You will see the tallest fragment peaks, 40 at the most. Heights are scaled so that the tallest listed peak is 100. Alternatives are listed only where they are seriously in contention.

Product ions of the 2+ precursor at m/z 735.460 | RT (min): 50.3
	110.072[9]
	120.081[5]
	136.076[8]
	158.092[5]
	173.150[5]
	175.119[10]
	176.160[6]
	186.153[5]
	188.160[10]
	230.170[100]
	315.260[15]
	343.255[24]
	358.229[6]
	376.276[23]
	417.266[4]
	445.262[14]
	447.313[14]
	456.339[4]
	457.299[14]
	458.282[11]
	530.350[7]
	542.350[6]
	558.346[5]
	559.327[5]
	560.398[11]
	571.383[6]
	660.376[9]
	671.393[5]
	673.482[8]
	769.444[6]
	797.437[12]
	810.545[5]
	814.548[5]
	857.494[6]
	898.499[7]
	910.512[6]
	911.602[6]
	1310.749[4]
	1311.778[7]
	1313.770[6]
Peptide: [TMT6plex]-LDTTHLLAK[TMT6plex]
How sure: 99%
PTMs: a TMT 6/10/11-plex tag on the N-terminus and a TMT 6/10/11-plex tag on K9; Molecular formula: C61[13C]8H118N14[15N]2O18; Matched intensity: 60%; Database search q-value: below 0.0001; Observed mass: 1468.905 Da
Matched peaks:
	110.072[9] (immonium H)
	120.081[5] (none)
	136.076[8] (none)
	158.092[5] (none)
	173.150[5] (none)
	175.119[10] (none)
	176.160[6] (none)
	186.153[5] (none)
	188.160[10] (none)
	230.170[100] (tag ion)
	315.260[15] (a1)
	343.255[24] (b1)
	358.229[6] (none)
	376.276[23] (y1)
	417.266[4] (none)
	445.262[14] (none)
	447.313[14] (y2)
	456.339[4] (none)
	457.299[14] (none)
	458.282[11] (b2)
	530.350[7] (none)
	542.350[6] (none)
	558.346[5] (none)
	559.327[5] (b3)
	560.398[11] (y3)
	571.383[6] (none)
	660.376[9] (b4)
	671.393[5] (none)
	673.482[8] (y4)
	769.444[6] (a5)
	797.437[12] (b5)
	810.545[5] (y5)
	814.548[5] (none)
	857.494[6] (none)
	898.499[7] (none)
	910.512[6] (b6)
	911.602[6] (none)
	1310.749[4] (none)
	1311.778[7] (none)
	1313.770[6] (none)

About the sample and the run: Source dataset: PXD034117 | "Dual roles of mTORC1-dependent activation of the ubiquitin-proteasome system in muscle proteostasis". This sample is of Mus musculus origin. Conditions of this sample: material: skeletal muscle. The protease used was trypsin. The instrument used was Q Exactive HF.